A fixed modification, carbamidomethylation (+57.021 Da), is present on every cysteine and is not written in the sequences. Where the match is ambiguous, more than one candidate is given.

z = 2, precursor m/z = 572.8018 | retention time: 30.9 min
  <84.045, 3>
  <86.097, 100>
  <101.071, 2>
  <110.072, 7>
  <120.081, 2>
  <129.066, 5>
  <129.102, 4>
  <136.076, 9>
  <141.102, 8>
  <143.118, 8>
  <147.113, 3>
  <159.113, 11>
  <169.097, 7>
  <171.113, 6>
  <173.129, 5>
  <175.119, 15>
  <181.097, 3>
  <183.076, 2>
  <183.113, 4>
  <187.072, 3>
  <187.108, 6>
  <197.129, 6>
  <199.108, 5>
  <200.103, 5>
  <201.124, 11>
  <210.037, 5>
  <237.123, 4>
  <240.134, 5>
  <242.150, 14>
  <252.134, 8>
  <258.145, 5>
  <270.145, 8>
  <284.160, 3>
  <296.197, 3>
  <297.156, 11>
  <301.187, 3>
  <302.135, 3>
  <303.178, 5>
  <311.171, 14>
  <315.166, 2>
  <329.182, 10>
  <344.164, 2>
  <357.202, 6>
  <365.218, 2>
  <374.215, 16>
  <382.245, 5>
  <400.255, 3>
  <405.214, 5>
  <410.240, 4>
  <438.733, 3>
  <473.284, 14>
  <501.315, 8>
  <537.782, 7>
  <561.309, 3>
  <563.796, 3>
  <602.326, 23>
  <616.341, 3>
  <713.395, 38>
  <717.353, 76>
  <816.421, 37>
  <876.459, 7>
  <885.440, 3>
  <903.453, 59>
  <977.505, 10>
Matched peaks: 86.10 imm L/I; 717.35 y(6); 903.45 y(8); 816.42 y(7); 602.33 y(5); 374.22 y(3); 175.12 y(1); 473.28 y(4); 242.15 b(3); 311.17 b(4)-H2O; 159.11 int. SV-CO; 201.12 int. LS; 329.18 b(4); 143.12 int. GL-CO; 169.10 int. SV-H2O; 171.11 int. GL; 187.11 int. SV; 173.13 int. LS-CO; 129.07 b(2); 240.13 int. GLS-H2O; 200.10 int. AQ; 303.18 y(2); 258.15 int. GLS; 410.24 b(5)-H2O; 183.11 int. LS-H2O; 84.05 imm E-H2O; 301.19 a(4); 563.80 precursor-H2O²⁺; 302.14 int. SVD; 885.44 y(8)-H2O; 101.07 a(2)
Best candidate: AGLSVDEVAQR (99%)
PTMs: none; Molecular formula: C47H81N15O18; Explained intensity: 71%; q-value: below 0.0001; Protein match: Dehydrogenase with different specificities (Related to short-chain alcohol dehydrogenases) (H16_A0931, Q0KD44); Taxon: Cupriavidus necator; Precursor neutral mass: 1143.589 Da

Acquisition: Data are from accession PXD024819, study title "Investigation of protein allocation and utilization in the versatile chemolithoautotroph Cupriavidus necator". The sample was prepared from Cupriavidus necator H16. Sample conditions: strain: H16 (DSM 428); genome: GCA_000009285.2; material: whole cells; setting: chemostat steady state; medium: minimal medium, ammonium limitation (fructose carbon source); dilution rate: 0.20 per hour. Peptides were generated by digestion with trypsin. Instrument: Q Exactive HF; fragmentation: HCD.